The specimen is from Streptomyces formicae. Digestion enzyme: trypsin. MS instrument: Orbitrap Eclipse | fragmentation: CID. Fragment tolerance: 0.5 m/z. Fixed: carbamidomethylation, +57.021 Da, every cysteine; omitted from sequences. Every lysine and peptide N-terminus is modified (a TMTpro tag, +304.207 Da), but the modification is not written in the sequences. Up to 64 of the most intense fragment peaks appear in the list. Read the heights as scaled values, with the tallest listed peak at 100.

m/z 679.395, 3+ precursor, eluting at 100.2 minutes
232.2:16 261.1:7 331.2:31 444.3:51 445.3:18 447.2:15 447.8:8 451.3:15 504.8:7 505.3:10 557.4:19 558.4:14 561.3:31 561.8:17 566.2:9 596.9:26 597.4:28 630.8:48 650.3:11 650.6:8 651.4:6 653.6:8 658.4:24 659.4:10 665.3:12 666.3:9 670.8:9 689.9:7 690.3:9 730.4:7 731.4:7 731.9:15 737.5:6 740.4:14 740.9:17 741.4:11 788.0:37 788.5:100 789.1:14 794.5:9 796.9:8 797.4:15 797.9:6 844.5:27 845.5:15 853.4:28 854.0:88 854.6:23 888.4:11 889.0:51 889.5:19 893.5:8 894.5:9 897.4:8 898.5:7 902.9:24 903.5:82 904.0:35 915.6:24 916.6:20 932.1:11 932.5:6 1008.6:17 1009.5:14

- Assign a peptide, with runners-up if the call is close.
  {"VFVSGVDIADATLIVGR": "99%"}

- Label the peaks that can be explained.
  232.2: y_2
331.2: y_3
444.3: y_4
445.3: y_4+i
504.8: b_7(2+)
557.4: y_5
561.3: b_8(2+)
596.9: b_9(2+)
650.6: y_13(2+)
658.4: y_6
659.4: y_6+i
690.3: b_11(2+)
737.5: b_4
740.4: b_12(2+)
788.0: b_13-H2O(2+)
794.5: b_5
796.9: b_13(2+)
844.5: y_8
845.5: y_8+i
854.0: b_14(2+)
893.5: b_6
897.4: y_9-H2O
903.5: b_15(2+)
915.6: y_9
1008.6: b_7